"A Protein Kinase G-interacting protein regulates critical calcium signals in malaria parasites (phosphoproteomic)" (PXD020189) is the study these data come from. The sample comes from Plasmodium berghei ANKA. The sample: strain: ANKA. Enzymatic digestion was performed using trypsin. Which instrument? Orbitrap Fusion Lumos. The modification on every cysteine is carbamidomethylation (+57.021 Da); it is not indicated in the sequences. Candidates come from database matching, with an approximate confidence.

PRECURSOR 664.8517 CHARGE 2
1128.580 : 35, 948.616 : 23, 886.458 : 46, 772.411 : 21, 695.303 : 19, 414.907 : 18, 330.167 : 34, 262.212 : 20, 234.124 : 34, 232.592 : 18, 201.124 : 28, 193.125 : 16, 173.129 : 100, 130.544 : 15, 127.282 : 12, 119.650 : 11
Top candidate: SIELNLNNFHK
How sure: 90%
Modifications: none
Elemental formula: C59H93N17O18
Calculated monoisotopic mass: 1327.6884 Da
Explained intensity: 59%
Bond coverage: 4 of 10
From protein: Acyl-CoA synthetase, putative (PBANKA_1118700, A0A509APG5)
Position in protein: 570-580
Observed mass: 1327.689 Da
Residues whose order the peaks leave open: S1-I2, L6-K11
What each peak is: a2 (173.13) | b2 (201.12) | b3 (330.17) | y6 (772.41) | y7 (886.46) | y9 (1128.58)